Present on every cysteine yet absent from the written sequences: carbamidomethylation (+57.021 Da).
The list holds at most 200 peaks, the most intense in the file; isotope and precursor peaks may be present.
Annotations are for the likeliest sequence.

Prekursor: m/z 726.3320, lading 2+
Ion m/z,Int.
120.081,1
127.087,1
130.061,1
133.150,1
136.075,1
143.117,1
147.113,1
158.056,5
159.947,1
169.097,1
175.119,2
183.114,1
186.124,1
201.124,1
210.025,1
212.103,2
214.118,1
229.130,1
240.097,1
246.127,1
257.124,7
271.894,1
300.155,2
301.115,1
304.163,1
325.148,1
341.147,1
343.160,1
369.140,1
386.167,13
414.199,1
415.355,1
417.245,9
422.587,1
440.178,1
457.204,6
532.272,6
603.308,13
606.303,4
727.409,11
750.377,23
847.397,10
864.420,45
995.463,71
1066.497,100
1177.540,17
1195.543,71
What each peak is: 175.119 (y1 +R), 304.163 (y2 +E), 417.245 (y3 +I), 532.272 (y4 +D), 603.308 (y5 +A), 750.377 (y6 +F), 864.420 (y7 +N), 995.463 (y8 +M), 1066.497 (y9 +A), 1195.543 (y10 +E), 158.056 (b1 +(carb)-N), 257.124 (b2 +V), 386.167 (b3 +E), 457.204 (b4 +A), 847.397 (y7-NH3), 1177.540 (y10-H2O), 240.097 (b2-NH3), 369.140 (b3-NH3), 440.178 (b4-NH3), 130.061 (a1), 229.130 (a2), 300.155 (internal VEA), 120.081 (imm F)
Best candidate: (carb)-NVEAMNFADIER 85%; alternatively other 15%
Modified residues: carbamylation on the N-terminus
Molecular formula: C60H94N18O22S
Theoretical neutral mass: 1450.6511 Da
Precursor mass error: -1.1 ppm
Share of listed intensity explained: 93%
Cleavages seen: 11 of 11
Residues whose order the peaks leave open: none

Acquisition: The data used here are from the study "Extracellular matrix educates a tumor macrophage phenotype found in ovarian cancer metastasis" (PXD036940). Taxon: Homo sapiens. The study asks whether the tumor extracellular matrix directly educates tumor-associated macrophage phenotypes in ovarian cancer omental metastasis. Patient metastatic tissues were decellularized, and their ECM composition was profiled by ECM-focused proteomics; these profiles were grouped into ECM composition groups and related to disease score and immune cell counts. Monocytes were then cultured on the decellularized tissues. The digestion used trypsin. Acquisition instrument: Q Exactive.